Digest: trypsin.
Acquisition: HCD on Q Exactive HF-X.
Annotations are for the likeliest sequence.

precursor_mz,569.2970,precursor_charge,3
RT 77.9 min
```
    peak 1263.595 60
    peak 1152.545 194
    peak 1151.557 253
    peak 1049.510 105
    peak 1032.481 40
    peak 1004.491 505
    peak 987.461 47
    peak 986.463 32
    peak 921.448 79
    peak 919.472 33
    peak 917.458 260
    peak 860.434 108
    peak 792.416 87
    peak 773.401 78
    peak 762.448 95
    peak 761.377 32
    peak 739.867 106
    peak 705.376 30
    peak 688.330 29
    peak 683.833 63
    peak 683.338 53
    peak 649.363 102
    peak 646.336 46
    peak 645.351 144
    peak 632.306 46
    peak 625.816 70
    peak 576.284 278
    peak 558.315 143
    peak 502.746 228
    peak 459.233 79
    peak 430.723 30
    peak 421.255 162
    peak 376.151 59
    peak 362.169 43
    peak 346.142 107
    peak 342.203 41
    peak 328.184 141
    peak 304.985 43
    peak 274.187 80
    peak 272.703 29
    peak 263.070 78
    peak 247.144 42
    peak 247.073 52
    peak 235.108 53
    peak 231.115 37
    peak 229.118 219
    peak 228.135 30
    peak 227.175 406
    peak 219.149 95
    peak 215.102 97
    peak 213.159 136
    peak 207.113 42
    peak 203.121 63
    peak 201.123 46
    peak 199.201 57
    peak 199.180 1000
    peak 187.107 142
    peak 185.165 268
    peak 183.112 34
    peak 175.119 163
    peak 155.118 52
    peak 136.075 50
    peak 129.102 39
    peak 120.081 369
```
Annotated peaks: imm. F at 120.081, y1+ at 175.119, a2+ at 185.165, b2+ at 213.159, y2+ at 274.187, int. VMD at 346.142, y3+ at 421.255, y4+ at 558.315, y10++ at 632.306, y5+ at 705.376, y6+ at 792.416, y7+ at 921.448, y8-NH3+ at 1032.481, y8+ at 1049.510, y10+ at 1263.595
Proposed sequence: LVVMDVQESFHFVR
Confidence in the match: 99%
Mods: none; Molecular formula: C78H120N20O21S; Monoisotopic mass: 1704.8658 Da; Intensity explained: 24%; Bonds covered: 10 of 13; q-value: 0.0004; Order not shown by the fragments: L1-V2, V3-M4, D5-V6